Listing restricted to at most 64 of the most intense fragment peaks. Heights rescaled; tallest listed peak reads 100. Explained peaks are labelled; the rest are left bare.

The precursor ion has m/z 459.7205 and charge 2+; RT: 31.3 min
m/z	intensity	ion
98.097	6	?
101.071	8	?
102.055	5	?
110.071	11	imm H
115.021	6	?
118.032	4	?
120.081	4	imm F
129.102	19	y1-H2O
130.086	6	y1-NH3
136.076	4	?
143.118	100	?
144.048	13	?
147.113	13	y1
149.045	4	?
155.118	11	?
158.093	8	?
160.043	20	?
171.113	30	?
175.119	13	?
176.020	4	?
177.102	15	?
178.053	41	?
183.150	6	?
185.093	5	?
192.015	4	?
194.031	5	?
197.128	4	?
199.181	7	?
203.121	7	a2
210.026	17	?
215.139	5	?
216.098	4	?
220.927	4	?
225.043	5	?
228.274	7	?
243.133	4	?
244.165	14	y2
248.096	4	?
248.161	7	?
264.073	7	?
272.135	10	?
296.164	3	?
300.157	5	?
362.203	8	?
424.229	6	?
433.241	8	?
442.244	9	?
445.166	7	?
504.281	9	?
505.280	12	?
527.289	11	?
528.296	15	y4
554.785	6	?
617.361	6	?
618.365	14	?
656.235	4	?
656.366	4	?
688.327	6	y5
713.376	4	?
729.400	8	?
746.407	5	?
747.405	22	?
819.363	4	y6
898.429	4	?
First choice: VMC(+57.02)FHPK (probable, 90%)
Mods: carbamidomethylation on C3
Precursor mass error: +1.4 ppm
Backbone bonds with an ion: 5 of 6
Measured neutral mass: 917.426 Da
Residues whose order the peaks leave open: F4-H5

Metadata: Species sampled: Temnothorax nylanderi. Proteolysis was carried out with trypsin. Instrument and fragmentation method: Q Exactive HF, HCD.